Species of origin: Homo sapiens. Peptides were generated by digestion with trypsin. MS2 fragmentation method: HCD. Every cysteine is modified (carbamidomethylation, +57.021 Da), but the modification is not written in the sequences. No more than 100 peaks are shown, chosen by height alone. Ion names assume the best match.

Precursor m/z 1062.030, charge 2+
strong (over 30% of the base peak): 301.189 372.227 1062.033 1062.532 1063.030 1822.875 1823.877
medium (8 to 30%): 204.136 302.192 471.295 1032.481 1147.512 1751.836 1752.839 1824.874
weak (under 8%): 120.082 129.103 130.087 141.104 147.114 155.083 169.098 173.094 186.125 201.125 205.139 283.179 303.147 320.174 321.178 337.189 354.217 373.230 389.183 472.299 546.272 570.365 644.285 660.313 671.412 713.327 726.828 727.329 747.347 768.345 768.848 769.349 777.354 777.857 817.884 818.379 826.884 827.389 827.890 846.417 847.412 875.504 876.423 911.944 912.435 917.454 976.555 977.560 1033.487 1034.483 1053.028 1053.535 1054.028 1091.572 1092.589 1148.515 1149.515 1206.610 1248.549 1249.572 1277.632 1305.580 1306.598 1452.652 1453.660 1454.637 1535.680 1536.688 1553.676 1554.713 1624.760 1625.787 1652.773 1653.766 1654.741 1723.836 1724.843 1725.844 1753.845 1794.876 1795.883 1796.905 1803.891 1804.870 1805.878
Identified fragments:
147.114,y1
204.136,y2
301.189,y3
372.227,y4
471.295,y5
570.365,y6
671.412,y7
875.504,y9
976.555,y10
1091.572,y11
1206.610,y12
1803.891,y18
320.174,b2
546.272,b4
660.313,b5
747.347,b6
846.417,b7
917.454,b8
1032.481,b9
1147.512,b10
1248.549,b11
1305.580,b12
1452.652,b13
726.828,b13^2+
777.354,b14^2+
1652.773,b15
826.884,b15^2+
1751.836,b16
876.423,b16^2+
1822.875,b17
911.944,b17^2+
129.103,y1-H2O
130.087,y1-NH3
186.125,y2-H2O
283.179,y3-H2O
354.217,y4-H2O
303.147,b2-NH3
644.285,b12-H2O^2+
1535.680,b14-H2O
768.345,b14-H2O^2+
817.884,b15-H2O^2+
818.379,b15-NH3^2+
1804.870,b17-H2O
1723.836,a16
1794.876,a17
1053.028,parent-H2O^2+
1062.033,parent^2+
141.104,internal AP-CO
155.083,internal PG
169.098,internal AP
201.125,internal TV
120.082,imm. F
205.139,y2 13C
302.192,y3 13C
321.178,b2 13C
373.230,y4 13C
472.299,y5 13C
727.329,b13^2+ 13C
768.848,b14-H2O^2+ 13C
769.349,b14-H2O^2+ 13C2
777.857,b14^2+ 13C
827.389,b15^2+ 13C
827.890,b15^2+ 13C2
977.560,y10 13C
1033.487,b9 13C
1034.483,b9 13C2
1053.535,parent-H2O^2+ 13C
1054.028,parent-H2O^2+ 13C2
1062.532,parent^2+ 13C
1063.030,parent^2+ 13C2
1148.515,b10 13C
1149.515,b10 13C2
1453.660,b13 13C
1536.688,b14-H2O 13C
1653.766,b15 13C
1724.843,a16 13C
1725.844,a16 13C2
1752.839,b16 13C
1753.845,b16 13C2
1795.883,a17 13C
1805.878,b17-H2O 13C
1823.877,b17 13C
1824.874,b17 13C2
Top candidate: YRPENSVAN(+0.98)DTGFTVVAPGK (almost certain, 99%)
PTMs: deamidation on N9; Calculated mass: 2122.0331 Da; Bonds covered: 17 of 19; Stretches of unproven order: Y1-R2, P3-E4